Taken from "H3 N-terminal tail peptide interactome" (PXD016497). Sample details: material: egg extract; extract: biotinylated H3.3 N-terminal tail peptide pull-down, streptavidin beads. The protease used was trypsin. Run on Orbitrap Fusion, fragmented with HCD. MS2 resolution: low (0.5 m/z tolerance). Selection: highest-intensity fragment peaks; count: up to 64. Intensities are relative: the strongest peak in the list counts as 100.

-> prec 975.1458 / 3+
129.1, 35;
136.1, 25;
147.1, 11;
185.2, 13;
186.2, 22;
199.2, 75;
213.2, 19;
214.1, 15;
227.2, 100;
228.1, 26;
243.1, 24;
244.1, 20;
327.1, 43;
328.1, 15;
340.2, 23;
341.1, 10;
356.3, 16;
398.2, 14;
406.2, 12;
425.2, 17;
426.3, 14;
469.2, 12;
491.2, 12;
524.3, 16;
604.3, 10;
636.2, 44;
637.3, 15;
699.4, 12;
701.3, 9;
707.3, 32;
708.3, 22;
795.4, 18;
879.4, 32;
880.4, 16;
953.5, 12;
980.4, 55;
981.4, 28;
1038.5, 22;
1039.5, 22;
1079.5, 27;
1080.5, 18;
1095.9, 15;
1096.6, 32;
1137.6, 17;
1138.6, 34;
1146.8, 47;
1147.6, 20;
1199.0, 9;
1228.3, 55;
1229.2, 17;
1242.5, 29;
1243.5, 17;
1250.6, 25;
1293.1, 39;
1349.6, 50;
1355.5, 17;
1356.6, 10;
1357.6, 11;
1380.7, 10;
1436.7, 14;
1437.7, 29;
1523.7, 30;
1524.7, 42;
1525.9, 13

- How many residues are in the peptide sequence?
  The peptide has 25 residues.

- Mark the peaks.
  y1 +K at 147.1, y3 +YD at 425.2, y3^2 at 213.2, y5 +PN at 636.2, y6 +A at 707.3, y8 +GD at 879.4, y9 +T at 980.4, y10 +V at 1079.5, y11 +Y at 1242.5, y12 +L at 1355.5, y19^2 at 1095.9, y20^2 +T at 1146.8, y21^2 +Y at 1228.3, y22^2 +E at 1293.1, b2 +LL at 227.2, b3 +L at 340.2, b4 +E at 469.2, y1-H2O at 129.1, y20-H2O^2 at 1137.6, a2 at 199.2, a5 at 604.3, immonium Y at 136.1, y5 iso1 at 637.3, y8 iso1 at 880.4, y9 iso1 at 981.4, y10 iso1 at 1080.5, y11 iso1 at 1243.5, y12 iso1 at 1356.6

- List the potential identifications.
  1) LLLEYTGTQYEEKLYVTGDAPNYDK - 0.99

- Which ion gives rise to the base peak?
  Peak m/z 227.2 -> b2: the first 2 residues (LL), charge 1+.

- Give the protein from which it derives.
  Glutathione S-transferase (gstm1.S, Q7SZ23), residues 19 to 43; it is shared, with other genes numbering 1.